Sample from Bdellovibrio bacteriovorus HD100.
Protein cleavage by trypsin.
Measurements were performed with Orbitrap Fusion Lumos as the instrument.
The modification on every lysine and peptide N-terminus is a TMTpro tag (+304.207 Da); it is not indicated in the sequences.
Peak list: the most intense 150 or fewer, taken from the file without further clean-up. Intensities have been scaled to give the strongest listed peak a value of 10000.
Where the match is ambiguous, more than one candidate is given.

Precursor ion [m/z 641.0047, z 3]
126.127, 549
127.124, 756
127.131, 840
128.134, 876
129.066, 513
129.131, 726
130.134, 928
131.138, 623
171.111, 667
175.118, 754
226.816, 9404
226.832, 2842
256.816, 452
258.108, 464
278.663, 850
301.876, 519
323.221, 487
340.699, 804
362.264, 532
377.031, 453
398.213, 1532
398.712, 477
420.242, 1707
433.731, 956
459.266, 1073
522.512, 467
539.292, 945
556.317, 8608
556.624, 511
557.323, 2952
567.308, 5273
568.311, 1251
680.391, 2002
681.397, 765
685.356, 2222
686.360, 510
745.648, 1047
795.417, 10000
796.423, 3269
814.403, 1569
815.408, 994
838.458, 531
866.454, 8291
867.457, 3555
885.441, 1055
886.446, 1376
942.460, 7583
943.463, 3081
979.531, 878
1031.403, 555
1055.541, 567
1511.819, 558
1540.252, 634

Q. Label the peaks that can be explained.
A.
| m/z | ion |
|---|---|
| 175.118 | y1 +R |
| 459.266 | y4 +GLN |
| 556.317 | y5 +P |
| 278.663 | y5^2 |
| 685.356 | y6 +E |
| 814.403 | y7 +E |
| 885.441 | y8 +A |
| 942.460 | y9 +G |
| 1055.541 | y10 +L |
| 420.242 | b1 +D |
| 567.308 | b2 +F |
| 680.391 | b3 +L |
| 795.417 | b4 +D |
| 866.454 | b5 +A |
| 979.531 | b6 +L |
| 539.292 | y5-NH3 |
| 838.458 | a5 |
| 129.066 | int(GA) |
| 171.111 | int(LG) |
| 258.108 | int(GAE) |
| 126.127 | reporter |
| 127.124 | reporter |
| 127.131 | reporter |
| 128.134 | reporter |
| 129.131 | reporter |
| 130.134 | reporter |
| 131.138 | reporter |
| 557.323 | y5+i |
| 568.311 | b2+i |
| 681.397 | b3+i |
| 686.360 | y6+i |
| 796.423 | b4+i |
| 815.408 | y7+i |
| 867.457 | b5+i |
| 943.463 | y9+i |

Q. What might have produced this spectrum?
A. DFLDALGAEEPGLNR
Probability: 0.99
Next best: -

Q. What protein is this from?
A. Ribosome-binding ATPase YchF (ychF, Q6MJR2), residues 257 to 271.